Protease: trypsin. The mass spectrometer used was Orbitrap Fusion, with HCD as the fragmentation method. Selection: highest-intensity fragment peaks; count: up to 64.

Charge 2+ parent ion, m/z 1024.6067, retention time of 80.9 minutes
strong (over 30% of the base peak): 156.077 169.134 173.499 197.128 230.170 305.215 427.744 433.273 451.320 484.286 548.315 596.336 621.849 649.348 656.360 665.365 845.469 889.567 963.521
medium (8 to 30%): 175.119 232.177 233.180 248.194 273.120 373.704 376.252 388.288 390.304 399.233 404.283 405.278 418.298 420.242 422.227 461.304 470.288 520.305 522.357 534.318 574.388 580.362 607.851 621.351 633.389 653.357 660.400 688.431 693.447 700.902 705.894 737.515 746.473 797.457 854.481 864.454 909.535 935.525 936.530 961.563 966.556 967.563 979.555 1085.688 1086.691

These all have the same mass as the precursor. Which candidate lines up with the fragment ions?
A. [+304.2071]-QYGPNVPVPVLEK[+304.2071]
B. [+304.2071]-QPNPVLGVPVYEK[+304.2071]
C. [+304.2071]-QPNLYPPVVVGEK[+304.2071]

A, [+304.2071]-QYGPNVPVPVLEK[+304.2071]. Matching the b and y ions to the spectrum gives 10 for A, 4 for B and 3 for C.

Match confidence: 99%
Ion assignments: 451.320 y(1); 305.215 whole tag; 433.273 b(1); 889.567 y(5); 963.521 b(6); 596.336 b(2); 864.454 b(5); 653.357 b(3); 1086.691 y(7) isotope; 1085.688 y(7); 405.278 a(1); 693.447 y(3); 580.362 y(2); 936.530 a(6) isotope; 935.525 a(6)